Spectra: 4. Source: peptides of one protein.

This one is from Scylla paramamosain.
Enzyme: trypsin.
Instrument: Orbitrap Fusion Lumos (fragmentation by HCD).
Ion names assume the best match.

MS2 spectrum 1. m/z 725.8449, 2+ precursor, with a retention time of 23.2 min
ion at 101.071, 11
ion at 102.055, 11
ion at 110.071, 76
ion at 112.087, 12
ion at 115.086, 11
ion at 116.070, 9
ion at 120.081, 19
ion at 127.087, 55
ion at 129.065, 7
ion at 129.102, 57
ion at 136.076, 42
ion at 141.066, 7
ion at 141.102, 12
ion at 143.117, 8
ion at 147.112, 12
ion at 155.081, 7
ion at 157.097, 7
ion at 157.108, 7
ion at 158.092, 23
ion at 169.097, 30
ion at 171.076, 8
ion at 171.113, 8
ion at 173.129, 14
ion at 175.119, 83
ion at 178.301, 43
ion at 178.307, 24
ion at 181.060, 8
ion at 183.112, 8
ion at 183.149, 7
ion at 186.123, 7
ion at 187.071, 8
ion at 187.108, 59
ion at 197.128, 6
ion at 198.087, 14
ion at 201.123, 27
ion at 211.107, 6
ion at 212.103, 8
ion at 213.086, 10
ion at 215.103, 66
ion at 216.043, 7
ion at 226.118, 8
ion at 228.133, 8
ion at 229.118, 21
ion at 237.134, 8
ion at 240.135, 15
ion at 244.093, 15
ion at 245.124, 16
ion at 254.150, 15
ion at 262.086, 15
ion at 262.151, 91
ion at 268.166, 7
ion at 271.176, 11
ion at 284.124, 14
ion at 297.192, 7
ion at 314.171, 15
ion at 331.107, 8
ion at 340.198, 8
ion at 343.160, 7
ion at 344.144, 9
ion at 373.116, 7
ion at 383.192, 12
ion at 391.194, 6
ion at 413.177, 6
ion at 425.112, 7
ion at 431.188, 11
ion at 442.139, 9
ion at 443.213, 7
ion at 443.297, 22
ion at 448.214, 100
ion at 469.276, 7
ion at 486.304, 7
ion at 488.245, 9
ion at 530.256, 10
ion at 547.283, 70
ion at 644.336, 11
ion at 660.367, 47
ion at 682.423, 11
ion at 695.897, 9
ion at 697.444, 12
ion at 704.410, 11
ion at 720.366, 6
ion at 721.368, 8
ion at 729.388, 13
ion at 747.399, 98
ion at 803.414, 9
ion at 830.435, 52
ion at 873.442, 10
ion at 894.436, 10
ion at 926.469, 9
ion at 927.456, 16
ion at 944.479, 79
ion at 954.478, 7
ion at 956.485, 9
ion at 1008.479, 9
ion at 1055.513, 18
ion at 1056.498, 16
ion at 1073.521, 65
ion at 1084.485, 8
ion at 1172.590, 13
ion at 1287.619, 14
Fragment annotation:
175.119 y(1)
262.151 y(2)
391.194 y(3)
448.214 y(4)
547.283 y(5)
660.367 y(6)
747.399 y(7)
894.436 y(8)
1008.479 y(9)
215.103 b(2)
314.171 b(3)
443.213 b(4)
157.108 y(1)-H2O
158.092 y(1)-NH3
245.124 y(2)-NH3
431.188 y(4)-NH3
530.256 y(5)-NH3
729.388 y(7)-H2O
830.435 y(8)-CH4SO
944.479 y(9)-CH4SO
1073.521 y(10)-CH4SO
1172.590 y(11)-CH4SO
1287.619 y(12)-CH4SO
187.108 a(2)
343.160 int VEN
344.144 int DVE
102.055 immonium E
112.087 immonium R-NH3
Candidate sequences:
#1 VDVENM(ox)SLVGESR | 99%

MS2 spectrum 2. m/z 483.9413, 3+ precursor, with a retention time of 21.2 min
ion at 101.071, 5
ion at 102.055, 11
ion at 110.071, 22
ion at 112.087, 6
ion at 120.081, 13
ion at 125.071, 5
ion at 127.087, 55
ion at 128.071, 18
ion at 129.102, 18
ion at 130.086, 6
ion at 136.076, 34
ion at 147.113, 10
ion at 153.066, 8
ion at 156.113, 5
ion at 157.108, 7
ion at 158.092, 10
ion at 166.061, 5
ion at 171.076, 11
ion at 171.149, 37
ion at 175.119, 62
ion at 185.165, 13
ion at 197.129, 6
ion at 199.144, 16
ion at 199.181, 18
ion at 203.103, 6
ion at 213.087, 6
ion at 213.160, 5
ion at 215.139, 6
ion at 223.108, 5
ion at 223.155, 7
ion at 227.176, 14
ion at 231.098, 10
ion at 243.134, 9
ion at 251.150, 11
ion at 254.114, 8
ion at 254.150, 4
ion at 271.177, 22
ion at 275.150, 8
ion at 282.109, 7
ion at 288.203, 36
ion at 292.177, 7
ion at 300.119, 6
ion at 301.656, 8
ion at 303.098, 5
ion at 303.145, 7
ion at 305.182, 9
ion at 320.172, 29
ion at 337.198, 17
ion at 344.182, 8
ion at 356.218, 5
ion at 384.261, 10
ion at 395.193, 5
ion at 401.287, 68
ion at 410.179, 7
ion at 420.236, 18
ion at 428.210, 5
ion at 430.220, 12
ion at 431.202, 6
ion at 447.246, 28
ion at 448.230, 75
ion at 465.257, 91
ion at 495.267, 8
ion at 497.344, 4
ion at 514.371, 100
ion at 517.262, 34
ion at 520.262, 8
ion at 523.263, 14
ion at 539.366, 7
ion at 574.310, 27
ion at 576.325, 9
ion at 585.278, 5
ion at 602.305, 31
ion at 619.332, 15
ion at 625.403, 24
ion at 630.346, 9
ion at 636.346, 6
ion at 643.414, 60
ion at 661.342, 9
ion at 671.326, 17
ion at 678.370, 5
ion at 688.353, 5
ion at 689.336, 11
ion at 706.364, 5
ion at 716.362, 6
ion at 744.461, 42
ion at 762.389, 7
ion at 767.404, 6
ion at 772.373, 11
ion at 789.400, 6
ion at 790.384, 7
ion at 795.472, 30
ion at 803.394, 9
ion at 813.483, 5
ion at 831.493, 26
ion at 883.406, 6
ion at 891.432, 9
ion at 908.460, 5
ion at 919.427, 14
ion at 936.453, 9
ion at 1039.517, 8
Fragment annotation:
147.113 y(1)
305.182 y(3)
517.262 y(5)
630.346 y(6)
767.404 y(7)
448.230 y(8)²⁺
1039.517 y(10)
520.262 y(10)²⁺
199.144 b(2)
129.102 y(1)-H2O
130.086 y(1)-NH3
171.149 a(2)
101.071 immonium Q
110.071 immonium H
Candidate sequences:
#1 VVVLSGQHLPDSAK | 99%

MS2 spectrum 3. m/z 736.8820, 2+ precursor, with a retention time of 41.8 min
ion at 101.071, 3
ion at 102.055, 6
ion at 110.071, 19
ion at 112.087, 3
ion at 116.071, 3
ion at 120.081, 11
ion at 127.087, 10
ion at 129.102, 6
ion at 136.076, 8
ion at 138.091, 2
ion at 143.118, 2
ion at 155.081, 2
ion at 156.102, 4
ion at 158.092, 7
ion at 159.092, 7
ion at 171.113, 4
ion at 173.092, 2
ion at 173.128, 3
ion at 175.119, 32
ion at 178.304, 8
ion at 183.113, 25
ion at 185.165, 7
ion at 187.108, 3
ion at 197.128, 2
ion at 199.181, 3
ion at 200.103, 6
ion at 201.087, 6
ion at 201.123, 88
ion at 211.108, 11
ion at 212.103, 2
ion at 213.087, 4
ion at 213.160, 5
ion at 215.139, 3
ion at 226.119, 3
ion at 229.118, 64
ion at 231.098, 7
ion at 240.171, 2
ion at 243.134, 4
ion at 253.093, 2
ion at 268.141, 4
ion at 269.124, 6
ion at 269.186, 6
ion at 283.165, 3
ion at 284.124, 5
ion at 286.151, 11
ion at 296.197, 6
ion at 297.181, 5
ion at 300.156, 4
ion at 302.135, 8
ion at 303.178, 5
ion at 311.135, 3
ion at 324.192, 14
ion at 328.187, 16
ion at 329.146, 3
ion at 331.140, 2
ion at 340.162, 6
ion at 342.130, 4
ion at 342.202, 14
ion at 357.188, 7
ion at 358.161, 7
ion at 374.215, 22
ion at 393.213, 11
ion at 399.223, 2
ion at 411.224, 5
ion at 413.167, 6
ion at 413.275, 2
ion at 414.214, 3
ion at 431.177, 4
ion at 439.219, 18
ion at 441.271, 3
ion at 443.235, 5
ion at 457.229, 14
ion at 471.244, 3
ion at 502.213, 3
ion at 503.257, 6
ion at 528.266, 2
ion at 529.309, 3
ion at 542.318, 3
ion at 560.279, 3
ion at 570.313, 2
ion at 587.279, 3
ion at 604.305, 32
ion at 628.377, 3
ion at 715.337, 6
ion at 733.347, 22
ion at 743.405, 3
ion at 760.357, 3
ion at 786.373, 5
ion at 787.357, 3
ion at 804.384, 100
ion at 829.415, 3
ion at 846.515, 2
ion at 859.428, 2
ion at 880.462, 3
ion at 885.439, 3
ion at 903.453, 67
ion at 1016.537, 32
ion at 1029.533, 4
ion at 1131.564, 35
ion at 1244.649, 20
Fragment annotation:
175.119 y(1)
303.178 y(2)
374.215 y(3)
503.257 y(4)
604.305 y(5)
733.347 y(6)
804.384 y(7)
903.453 y(8)
1016.537 y(9)
1131.564 y(10)
1244.649 y(11)
229.118 b(2)
342.202 b(3)
457.229 b(4)
570.313 b(5)
158.092 y(1)-NH3
286.151 y(2)-NH3
357.188 y(3)-NH3
587.279 y(5)-NH3
715.337 y(6)-H2O
786.373 y(7)-H2O
787.357 y(7)-NH3
885.439 y(8)-H2O
211.108 b(2)-H2O
324.192 b(3)-H2O
439.219 b(4)-H2O
102.055 a(1)
201.123 a(2)
542.318 a(5)
143.118 int VA-CO
171.113 int VA
173.092 int AE-CO
185.165 int VL-CO
200.103 int AQ
201.087 int AE
213.087 int ET-H2O
213.160 int VL
231.098 int ET
284.124 int AET-H2O
300.156 int VAE
302.135 int AET
311.135 int EAQ-H2O
328.187 int VLD
329.146 int EAQ
399.223 int DLVA
431.177 int AETE
441.271 int VLDL
101.071 immonium Q
112.087 immonium R-NH3
Candidate sequences:
#1 EVLDLVAETEAQR | 99%

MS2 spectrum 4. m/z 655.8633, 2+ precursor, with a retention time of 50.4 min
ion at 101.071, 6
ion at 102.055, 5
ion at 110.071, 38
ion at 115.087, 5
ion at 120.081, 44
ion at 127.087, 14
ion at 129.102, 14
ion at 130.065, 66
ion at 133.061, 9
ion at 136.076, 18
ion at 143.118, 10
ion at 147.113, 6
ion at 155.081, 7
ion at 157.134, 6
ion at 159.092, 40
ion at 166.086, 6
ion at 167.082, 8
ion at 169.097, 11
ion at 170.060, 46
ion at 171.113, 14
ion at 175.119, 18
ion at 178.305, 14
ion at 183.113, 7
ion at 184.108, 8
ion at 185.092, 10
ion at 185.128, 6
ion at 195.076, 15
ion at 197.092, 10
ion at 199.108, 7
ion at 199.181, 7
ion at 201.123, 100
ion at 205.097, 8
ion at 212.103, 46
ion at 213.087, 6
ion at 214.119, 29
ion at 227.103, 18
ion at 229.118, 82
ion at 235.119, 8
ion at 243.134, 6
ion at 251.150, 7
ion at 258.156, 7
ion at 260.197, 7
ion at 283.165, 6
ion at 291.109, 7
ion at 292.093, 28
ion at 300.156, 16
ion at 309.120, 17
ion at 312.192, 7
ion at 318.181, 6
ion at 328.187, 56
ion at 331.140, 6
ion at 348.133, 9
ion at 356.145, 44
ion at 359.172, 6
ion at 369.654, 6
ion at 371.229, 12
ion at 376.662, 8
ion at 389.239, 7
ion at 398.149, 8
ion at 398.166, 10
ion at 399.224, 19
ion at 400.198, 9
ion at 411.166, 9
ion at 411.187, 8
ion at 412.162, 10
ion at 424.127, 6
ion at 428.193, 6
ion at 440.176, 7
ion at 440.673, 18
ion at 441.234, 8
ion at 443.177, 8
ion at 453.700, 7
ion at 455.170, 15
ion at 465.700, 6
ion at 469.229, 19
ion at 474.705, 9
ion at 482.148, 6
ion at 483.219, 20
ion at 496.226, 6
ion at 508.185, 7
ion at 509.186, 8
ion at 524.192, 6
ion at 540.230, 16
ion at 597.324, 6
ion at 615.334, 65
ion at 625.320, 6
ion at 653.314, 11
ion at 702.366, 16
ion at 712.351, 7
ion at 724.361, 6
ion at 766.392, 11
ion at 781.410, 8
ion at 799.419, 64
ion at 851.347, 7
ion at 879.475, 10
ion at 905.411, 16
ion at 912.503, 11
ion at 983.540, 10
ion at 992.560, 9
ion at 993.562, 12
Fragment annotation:
147.113 y(1)
260.197 y(2)
389.239 y(3)
615.334 y(5)
702.366 y(6)
799.419 y(7)
912.503 y(8)
983.540 y(9)
229.118 b(2)
328.187 b(3)
399.224 b(4)
129.102 y(1)-H2O
371.229 y(3)-H2O
597.324 y(5)-H2O
781.410 y(7)-H2O
201.123 a(2)
356.145 int PEE
411.187 int PSPE
443.177 int SPEE
469.229 int PEEL
540.230 int PSPEE
653.314 int PSPEEL
102.055 immonium E
Candidate sequences:
#1 DLVALPSPEELK | 99%

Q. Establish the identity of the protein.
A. Phosphoinositide phospholipase C (O3P69_019311, A0AAW0SVM2).

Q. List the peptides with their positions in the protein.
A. VDVENMSLVGESR (71-83), EVLDLVAETEAQR (179-191), DLVALPSPEELK (501-512), VVVLSGQHLPDSAK (726-739).

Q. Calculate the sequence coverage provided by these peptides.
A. 6% of the sequence (52 out of 849 residues).